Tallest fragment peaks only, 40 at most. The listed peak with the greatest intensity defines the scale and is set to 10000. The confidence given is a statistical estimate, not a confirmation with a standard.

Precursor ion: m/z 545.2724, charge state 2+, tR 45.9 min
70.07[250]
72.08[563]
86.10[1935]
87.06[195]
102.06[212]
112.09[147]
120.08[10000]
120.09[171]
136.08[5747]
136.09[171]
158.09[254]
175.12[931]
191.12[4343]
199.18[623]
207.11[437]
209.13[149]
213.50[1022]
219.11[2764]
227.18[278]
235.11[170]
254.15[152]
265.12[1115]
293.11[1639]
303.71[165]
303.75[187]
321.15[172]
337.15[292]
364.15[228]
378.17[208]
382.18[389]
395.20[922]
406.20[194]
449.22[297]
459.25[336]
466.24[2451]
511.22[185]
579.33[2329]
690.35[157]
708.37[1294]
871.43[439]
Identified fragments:
| m/z | ion |
|---|---|
| 86.10 | immonium L/I |
| 102.06 | immonium E |
| 112.09 | immonium R-NH3 |
| 120.08 | immonium F |
| 136.08 | immonium Y |
| 158.09 | y(1)-NH3 |
| 175.12 | y(1) |
| 191.12 | a(2) |
| 207.11 | internal AY-CO |
| 219.11 | b(2) |
| 235.11 | internal AY |
| 265.12 | internal YE-CO |
| 293.11 | internal YE |
| 321.15 | y(2)-NH3 |
| 364.15 | internal AYE |
| 378.17 | y(3)-NH3 |
| 382.18 | b(3) |
| 395.20 | y(3) |
| 406.20 | internal YEI |
| 449.22 | y(4)-NH3 |
| 466.24 | y(4) |
| 511.22 | b(4) |
| 579.33 | y(5) |
| 690.35 | y(6)-H2O |
| 708.37 | y(6) |
| 871.43 | y(7) |
Proposed peptide: FAYEIAGYR - firm, 99%
Modifications: none | Precursor mass error: +1.1 ppm | Bonds covered: 6 of 8 | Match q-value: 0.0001 | Protein match: Small ribosomal subunit protein bS6 (rpsF, A0A3F3HGK6) | Position in protein: 49-57 | Protein's organism: Fructobacillus tropaeoli

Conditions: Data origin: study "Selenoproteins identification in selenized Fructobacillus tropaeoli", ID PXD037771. Source organism: Fructobacillus tropaeoli. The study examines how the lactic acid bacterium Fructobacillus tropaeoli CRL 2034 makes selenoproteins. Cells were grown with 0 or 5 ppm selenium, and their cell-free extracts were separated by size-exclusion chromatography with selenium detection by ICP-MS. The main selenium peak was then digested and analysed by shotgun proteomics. Cell-free extract separated by SEC (Superdex 200) with ICP-MS detection of Se; main peak collected, reduced (DTT), alkylated (iodoacetamide), trypsin digested on filter; nanoLC C18 90 min gradient, Q Exactive HF MS/MS. Conditions of this sample: strain: CRL 2034; material: cell-free extract; medium: MRSf; time: 24 h growth; extract: size-exclusion chromatography selenium peak fraction, trypsin digest. Proteolysis: trypsin. MS instrument: Q Exactive HF | fragmentation: HCD.